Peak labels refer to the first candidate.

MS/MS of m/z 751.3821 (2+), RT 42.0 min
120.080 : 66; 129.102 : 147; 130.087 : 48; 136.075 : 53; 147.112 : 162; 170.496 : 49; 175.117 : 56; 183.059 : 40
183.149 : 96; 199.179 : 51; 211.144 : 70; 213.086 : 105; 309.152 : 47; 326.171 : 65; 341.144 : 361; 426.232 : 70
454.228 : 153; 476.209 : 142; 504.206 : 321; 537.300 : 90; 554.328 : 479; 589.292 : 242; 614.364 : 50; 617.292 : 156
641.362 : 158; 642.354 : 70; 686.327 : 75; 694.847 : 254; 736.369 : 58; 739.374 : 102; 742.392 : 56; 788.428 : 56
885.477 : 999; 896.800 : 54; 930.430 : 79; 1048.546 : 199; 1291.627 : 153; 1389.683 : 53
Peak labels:
147.112 y1 +K
554.328 y5
641.362 y6 +S
788.428 y7 +F
885.477 y8 +P
1048.546 y9 +Y
1291.627 y11 +DQ
694.847 y12 2+ +P
211.144 b2 +IP
326.171 b3 +D
454.228 b4 +Q
617.292 b5 +Y
129.102 y1-H2O
130.087 y1-NH3
537.300 y5-NH3
686.327 y12-NH3 2+
930.430 b8-H2O
183.149 a2
426.232 a4
213.086 PD internal
309.152 PPN internal
341.144 PDQ internal
504.206 PDQY internal
120.080 F immonium
136.075 Y immonium
Ranked matches:
#1 IPDQYPFSPPNVK (0.90)
Modified residues: none | Formula: C71H104N16O20 | Matched intensity: 81% | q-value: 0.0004 | From protein: UBC core domain-containing protein (ubc-20, Q9TZ69) | Position in protein: 62-74 | Species: Caenorhabditis elegans | Stretches of unproven order: P9-V12

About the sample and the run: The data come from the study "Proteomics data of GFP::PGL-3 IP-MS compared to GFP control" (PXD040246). organism=Caenorhabditis elegans. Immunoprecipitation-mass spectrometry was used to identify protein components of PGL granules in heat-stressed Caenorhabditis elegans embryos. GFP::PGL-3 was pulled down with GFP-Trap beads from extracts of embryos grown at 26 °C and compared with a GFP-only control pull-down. Experimental condition: material: embryos; treatment: heat stress (26 °C); extract: GFP-Trap immunoprecipitation. The digestion used trypsin. Acquisition: HCD on Orbitrap Exploris 480.